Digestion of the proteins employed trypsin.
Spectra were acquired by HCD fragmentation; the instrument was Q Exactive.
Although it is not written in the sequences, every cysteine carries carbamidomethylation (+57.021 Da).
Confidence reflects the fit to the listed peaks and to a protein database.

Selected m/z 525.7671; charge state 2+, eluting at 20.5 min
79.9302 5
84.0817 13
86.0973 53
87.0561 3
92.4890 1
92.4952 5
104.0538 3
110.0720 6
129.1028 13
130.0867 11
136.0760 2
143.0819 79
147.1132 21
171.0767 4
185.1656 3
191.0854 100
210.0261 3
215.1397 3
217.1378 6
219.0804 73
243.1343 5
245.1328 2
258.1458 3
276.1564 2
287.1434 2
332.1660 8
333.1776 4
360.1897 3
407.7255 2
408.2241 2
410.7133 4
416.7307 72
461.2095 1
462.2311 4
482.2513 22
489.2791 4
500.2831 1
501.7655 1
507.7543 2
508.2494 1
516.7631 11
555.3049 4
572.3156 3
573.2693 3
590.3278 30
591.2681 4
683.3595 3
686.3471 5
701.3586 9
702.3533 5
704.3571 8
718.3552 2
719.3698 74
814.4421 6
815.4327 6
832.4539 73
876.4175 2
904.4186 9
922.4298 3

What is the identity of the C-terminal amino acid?
That is lysine (K).

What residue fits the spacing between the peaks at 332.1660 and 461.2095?
Observed difference: 129.0435. Matching residue: glutamate (E). Residue mass: 129.0426.

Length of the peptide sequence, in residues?
Residues: 9.

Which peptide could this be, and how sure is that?
SMIETRGEK
Confidence in the match: near certain

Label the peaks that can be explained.
147.11 → y1
276.16 → y2
333.18 → y3
489.28 → y4
590.33 → y5
719.37 → y6
360.19 → y6++
832.45 → y7
416.73 → y7++
482.25 → y8++
219.08 → b2
332.17 → b3
461.21 → b4
718.36 → b6
904.42 → b8
129.10 → y1-H2O
130.09 → y1-NH3
258.15 → y2-H2O
572.32 → y5-H2O
701.36 → y6-H2O
814.44 → y7-H2O
815.43 → y7-NH3
407.73 → y7-H2O++
191.09 → a2
516.76 → precursor-H2O++
215.14 → IE-CO internal
217.14 → MI-CO internal
243.13 → IE internal
245.13 → MI internal
500.28 → IETR internal
84.08 → K-NH3 immonium
86.10 → L/I immonium
104.05 → M immonium
408.22 → y7-H2O++ isotope